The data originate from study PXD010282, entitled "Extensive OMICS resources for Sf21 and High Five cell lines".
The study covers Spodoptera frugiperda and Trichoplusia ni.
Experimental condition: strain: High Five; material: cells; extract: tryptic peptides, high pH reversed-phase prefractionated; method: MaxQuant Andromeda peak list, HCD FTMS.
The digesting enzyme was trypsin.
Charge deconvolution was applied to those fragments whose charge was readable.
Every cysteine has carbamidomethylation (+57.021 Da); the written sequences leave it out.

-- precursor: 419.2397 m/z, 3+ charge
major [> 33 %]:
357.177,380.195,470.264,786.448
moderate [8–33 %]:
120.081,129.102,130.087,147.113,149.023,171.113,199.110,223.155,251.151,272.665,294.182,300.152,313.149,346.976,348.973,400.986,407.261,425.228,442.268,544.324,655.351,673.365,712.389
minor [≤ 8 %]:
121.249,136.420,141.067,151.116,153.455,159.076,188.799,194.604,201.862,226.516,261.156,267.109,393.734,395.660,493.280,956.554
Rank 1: [Formyl]-IGTGILEHLFK - 90%
Elemental formula: C59H94N14O16 | Precursor error: +0.0 ppm | Intensity explained: 79% | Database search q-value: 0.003 | Measured neutral mass: 1254.697 Da | Residues whose order the peaks leave open: I1-G2
Peak annotations: 120.08 is Imm-F, 129.10 is y1-18, 130.09 is y1-17, 141.07 is GT-18 internal, 147.11 is y1, 159.08 is GT internal, 171.11 is a2, 199.11 is b2, 223.16 is HL-28 internal, 251.15 is HL internal, 267.11 is EH internal, 272.67 is y4(2+), 294.18 is y2, 300.15 is b3, 357.18 is b4, 380.20 is LEH internal, 393.73 is y6(2+), 407.26 is y3, 425.23 is b8(2+), 442.27 is a5, 470.26 is b5, 493.28 is ILEH internal, 544.32 is y4, 655.35 is y5-18, 673.37 is y5, 712.39 is b7, 786.45 is y6, 956.55 is y8